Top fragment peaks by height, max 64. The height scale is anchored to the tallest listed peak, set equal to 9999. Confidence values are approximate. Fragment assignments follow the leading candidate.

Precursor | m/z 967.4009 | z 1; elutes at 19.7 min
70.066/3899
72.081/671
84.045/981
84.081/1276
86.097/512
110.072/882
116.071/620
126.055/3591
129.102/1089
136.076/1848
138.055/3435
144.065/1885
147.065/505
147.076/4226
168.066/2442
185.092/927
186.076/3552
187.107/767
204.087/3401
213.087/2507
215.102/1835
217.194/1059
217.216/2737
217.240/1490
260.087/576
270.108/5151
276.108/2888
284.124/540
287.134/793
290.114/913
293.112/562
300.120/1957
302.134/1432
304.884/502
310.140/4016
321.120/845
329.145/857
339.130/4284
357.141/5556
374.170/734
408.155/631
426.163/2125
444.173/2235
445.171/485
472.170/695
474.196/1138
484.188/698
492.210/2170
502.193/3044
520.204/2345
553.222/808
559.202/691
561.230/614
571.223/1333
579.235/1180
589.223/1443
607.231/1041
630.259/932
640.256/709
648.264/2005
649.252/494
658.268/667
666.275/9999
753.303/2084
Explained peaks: 147.076 (y1 +Q), 310.140 (y2 +Y), 666.275 (y6), 753.303 (y7 +S), 215.102 (b2 +DV), 302.134 (b3 +S), 658.268 (b7), 648.264 (y6-H2O), 649.252 (y6-NH3), 553.222 (b6-H2O), 640.256 (b7-H2O), 187.107 (a2), 260.087 (int(DGS)), 270.108 (int(PDG)), 300.120 (int(SPD)), 357.141 (int(SPDG)), 520.204 (int(PDGSY)), 70.066 (immonium P), 72.081 (immonium V), 84.045 (immonium Q-NH3), 136.076 (immonium Y)
Proposed peptide: DVSPDGSYQ
Probability: 99%
Chemical formula: C40H58N10O18
Calculated monoisotopic mass: 966.3931 Da
Mass error: +0.6 ppm
Share of listed intensity explained: 44%
Bonds covered: 4 of 8
From protein: Pupal cuticle protein Edg-78E (HERILL_LOCUS13158, A0A7R8V0P3)
Protein positions: 37-45
Precursor neutral mass: 966.394 Da

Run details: The material is from Hermetia illucens. Recorded for this sample: material: whole larvae; time: fifth-instar larvae, 24 h after challenge; treatment: untreated control; extract: 8 M urea lysate, ultrafiltration filtrate (peptides). Was there a digestion step? No, the peptides were measured without protease treatment. Note that the data were acquired on Q Exactive HF-X with HCD fragmentation.